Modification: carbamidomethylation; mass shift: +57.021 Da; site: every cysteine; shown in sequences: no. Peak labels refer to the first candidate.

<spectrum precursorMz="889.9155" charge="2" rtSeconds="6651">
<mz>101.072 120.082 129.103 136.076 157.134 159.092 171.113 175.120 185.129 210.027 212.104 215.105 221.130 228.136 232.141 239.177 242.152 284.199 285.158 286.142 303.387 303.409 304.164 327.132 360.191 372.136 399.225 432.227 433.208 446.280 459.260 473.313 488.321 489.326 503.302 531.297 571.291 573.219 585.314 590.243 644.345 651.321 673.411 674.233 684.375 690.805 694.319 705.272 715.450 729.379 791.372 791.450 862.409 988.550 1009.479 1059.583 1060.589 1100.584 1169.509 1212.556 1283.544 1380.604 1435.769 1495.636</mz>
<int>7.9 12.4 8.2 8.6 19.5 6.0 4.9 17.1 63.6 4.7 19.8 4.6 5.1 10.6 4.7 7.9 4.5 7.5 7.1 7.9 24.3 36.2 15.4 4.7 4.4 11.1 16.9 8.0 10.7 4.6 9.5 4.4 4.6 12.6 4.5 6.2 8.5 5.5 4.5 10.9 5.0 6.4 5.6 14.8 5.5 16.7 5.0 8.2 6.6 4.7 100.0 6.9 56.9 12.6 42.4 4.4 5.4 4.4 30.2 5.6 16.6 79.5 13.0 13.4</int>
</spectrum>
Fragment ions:
m/z 175.120: y1 +R
m/z 304.164: y2 +E
m/z 433.208: y3 +E
m/z 694.319: y5 +NF
m/z 791.372: y6 +P
m/z 862.409: y7 +A
m/z 1009.479: y8 +F
m/z 1169.509: y9 +C
m/z 1283.544: y10 +N
m/z 1380.604: y11 +P
m/z 690.805: y11++
m/z 1495.636: y12 +D
m/z 185.129: b2 +IA
m/z 284.199: b3 +V
m/z 399.225: b4 +D
m/z 157.134: a2
m/z 171.113: int. AV
m/z 212.104: int. PN
m/z 215.105: int. VD
m/z 286.142: int. AVD
m/z 327.132: int. DPN
m/z 372.136: int. PNC
m/z 590.243: int. PNCFA
m/z 120.082: imm. F
Putative peptide: IAVDPNCFAPNFEER
Estimated probability: 99%
Next best: none found
PTMs: only the fixed ones
Precursor mass error: +4.0 ppm
Backbone bonds with an ion: 12 of 14
Precursor neutral mass: 1777.816 Da
Termini: one end was not made by the enzyme

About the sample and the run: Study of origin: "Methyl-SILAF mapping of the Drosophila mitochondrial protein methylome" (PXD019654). The sample was taken from Drosophila melanogaster. The proteins had been digested by trypsin. The fragmentation method was HCD.